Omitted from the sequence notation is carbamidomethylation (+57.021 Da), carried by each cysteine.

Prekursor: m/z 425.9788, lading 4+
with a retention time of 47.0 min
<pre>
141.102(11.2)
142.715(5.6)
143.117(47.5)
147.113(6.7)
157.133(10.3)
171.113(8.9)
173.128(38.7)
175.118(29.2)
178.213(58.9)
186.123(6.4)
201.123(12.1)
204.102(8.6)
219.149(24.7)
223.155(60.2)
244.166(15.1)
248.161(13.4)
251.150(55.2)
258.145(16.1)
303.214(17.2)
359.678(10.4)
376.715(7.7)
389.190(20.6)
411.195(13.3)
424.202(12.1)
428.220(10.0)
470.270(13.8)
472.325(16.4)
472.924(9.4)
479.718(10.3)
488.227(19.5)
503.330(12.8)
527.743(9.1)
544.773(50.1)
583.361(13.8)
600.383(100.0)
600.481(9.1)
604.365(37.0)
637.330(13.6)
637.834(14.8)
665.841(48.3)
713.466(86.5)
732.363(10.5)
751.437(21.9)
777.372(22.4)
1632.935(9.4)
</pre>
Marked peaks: a2 at 143.12, b2 at 171.11, y1 at 175.12, b3 at 258.15, y5 2+ at 359.68, y6 2+ at 424.20, y7-NH3 2+ at 479.72, y7 2+ at 488.23, y8 2+ at 544.77, y9 2+ at 665.84
Candidate sequences:
1. GISIK(gg)LQEEERER 99%
Modifications: a diglycine remnant of ubiquitin on K5 | Chemical formula: C70H121N23O26 | Bonds covered: 8 of 12 | Protein match: Small ribosomal subunit protein eS17 (RPS17, P08708) | Protein's organism: Homo sapiens | Observed mass: 1699.886 Da

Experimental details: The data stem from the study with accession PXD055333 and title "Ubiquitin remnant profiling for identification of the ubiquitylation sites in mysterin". Sample from Homo sapiens. The sample: strain: HEK293T; material: cells; genotype: mysterin ATPase mutant (K2426A/K2775A) overexpression; extract: K-ε-GG ubiquitin remnant peptide enrichment. The digestion used trypsin. Mass spectrometer Orbitrap Fusion Lumos, fragmentation HCD.